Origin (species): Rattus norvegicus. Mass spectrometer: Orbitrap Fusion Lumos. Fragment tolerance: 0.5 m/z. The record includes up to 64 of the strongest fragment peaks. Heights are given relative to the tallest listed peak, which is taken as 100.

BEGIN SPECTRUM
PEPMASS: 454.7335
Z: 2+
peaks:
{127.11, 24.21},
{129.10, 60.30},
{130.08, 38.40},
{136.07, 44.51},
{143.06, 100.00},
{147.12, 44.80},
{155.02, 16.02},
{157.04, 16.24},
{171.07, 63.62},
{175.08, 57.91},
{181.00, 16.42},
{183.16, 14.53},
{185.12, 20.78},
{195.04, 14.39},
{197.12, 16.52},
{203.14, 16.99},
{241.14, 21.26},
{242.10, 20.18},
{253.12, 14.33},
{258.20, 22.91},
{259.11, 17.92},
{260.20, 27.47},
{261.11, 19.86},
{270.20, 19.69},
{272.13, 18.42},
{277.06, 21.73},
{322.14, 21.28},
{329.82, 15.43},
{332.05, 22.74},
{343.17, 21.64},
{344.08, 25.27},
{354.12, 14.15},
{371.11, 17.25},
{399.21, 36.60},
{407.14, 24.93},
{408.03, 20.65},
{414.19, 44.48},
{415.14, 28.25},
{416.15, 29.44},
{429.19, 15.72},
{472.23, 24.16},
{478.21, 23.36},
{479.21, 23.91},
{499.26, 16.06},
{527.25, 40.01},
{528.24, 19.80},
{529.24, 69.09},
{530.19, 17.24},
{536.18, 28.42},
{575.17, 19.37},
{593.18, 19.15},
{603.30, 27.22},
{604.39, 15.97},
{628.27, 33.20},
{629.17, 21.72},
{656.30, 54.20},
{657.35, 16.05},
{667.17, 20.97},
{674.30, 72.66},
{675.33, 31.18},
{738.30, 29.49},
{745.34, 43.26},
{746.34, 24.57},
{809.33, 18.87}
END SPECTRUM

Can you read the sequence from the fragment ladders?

Taking the precursor at m/z 454.7335 with its charge of 2+, we get a neutral mass of 907.452 Da.

y series from the C-terminal end, starting value H2O + H+ (19.018):
y1 147.12: +128.10 = K/Q
y2 260.20: +113.08 = L/I
y3 407.14: +146.94 = a mass that would fit F, or M(+15.99)
y4 536.18: +129.04 = E
y5 667.17: +130.99 = M
y6 738.30: +71.13 = A
y7 809.33: +71.03 = A
MH+ minus the last y ion: 99.13 = V

These singly charged ions give only part of the sequence: VAAME[146.94 Da]L(K/Q). Each L may be isoleucine.

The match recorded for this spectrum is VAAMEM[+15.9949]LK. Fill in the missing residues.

- M[+15.9949]: calculated 147.035, observed 146.94
Calculated mass 907.451 Da; observed 907.452 Da.

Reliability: 95%
Peak annotations: y1-H2O at 129.10, a2 at 143.06, y1 at 147.12, b2 at 171.07, y2 at 260.20, y3 at 407.14, y4 at 536.18, y5 at 667.17, y6 at 738.30, y7 at 809.33